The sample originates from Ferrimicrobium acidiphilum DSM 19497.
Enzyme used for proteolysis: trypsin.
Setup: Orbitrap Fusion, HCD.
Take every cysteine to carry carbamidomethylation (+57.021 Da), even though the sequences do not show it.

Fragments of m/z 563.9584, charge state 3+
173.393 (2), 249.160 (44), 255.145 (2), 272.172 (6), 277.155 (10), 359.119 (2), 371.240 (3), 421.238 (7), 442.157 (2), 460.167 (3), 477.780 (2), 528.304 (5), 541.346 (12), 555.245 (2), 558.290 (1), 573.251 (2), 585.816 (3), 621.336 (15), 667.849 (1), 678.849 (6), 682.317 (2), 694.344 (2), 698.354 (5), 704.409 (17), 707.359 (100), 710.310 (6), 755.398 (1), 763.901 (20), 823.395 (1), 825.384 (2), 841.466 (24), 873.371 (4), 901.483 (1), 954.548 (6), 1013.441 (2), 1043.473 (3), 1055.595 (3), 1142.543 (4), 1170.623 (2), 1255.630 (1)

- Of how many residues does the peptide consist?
  Peptide length = 15 residues.

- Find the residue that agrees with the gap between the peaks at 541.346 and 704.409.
  The gap amounts to 163.063; the matching residue is tyrosine (Y) at residue mass 163.063.

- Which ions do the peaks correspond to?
  249.160 a2 | 255.145 y2-NH3 | 272.172 y2 | 277.155 b2 | 359.119 internal GDAD | 371.240 y3 | 421.238 y7++ | 477.780 y8++ | 528.304 y9++ | 541.346 y5 | 585.816 y10++ | 621.336 y11++ | 678.849 y12++ | 698.354 y13-H2O++ | 704.409 y6 | 707.359 y13++ | 763.901 y14++ | 841.466 y7 | 954.548 y8 | 1055.595 y9 | 1170.623 y10

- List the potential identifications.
  YLGDADTIHYGLVPR
Confidence in the match: 99%

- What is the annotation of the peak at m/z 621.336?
  The ion observed at m/z 621.336 is y11++. It represents the last 11 residues (ADTIHYGLVPR), charge 2+.

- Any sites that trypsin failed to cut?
  No.

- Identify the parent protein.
  Magnesium-chelatase 38 kDa subunit (bchI1, A0A0D8FSZ9), residues 158 to 172.

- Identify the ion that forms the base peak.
  The peak at m/z 707.359 is assigned to y13++, which represents the last 13 residues (GDADTIHYGLVPR), charge 2+.